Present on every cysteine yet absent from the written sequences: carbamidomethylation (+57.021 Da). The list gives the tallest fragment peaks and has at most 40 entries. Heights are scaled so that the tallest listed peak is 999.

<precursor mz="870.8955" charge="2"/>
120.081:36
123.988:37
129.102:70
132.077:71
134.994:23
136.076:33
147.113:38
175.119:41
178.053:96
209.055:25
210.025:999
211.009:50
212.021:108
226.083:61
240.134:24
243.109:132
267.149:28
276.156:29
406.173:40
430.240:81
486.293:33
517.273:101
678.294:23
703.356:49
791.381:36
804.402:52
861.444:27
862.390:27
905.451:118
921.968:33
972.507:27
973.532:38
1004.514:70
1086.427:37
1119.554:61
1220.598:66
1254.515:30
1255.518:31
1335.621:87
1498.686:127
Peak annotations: 175.119 (y1), 430.240 (y4), 517.273 (y5), 703.356 (y6), 804.402 (y7), 905.451 (y8), 1004.514 (y9), 1119.554 (y10), 1220.598 (y11), 1335.621 (y12), 1498.686 (y13), 243.109 (b2), 406.173 (b3), 226.083 (b2-NH3), 862.390 (precursor-NH3++), 136.076 (Y immonium)
First choice: NQYDTDVTTWSPTGR
Match confidence: 99%
Precursor error: +0.8 ppm | Matched intensity: 37% | Backbone bonds with an ion: 11 of 14 | Neutral mass: 1739.776 Da | Order not shown by the fragments: N1-Q2, P12-G14

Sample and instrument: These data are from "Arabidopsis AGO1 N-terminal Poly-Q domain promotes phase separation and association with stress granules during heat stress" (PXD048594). Species: Arabidopsis thaliana. GFP-AGO1 was immunoprecipitated from Arabidopsis seedlings after 1 h heat stress at 37°C and its interacting proteins were identified by mass spectrometry. Enrichment was measured against Col-0 and GFP-only control IPs. GFP-trap magnetic IP from ground seedlings, on-bead trypsin digestion, nanoLC-MS/MS on Q Exactive Plus with EASY-nanoLC 1000; Mascot and Proline spectral counts. The peptides come from proteins digested with trypsin. MS used: Q Exactive Plus.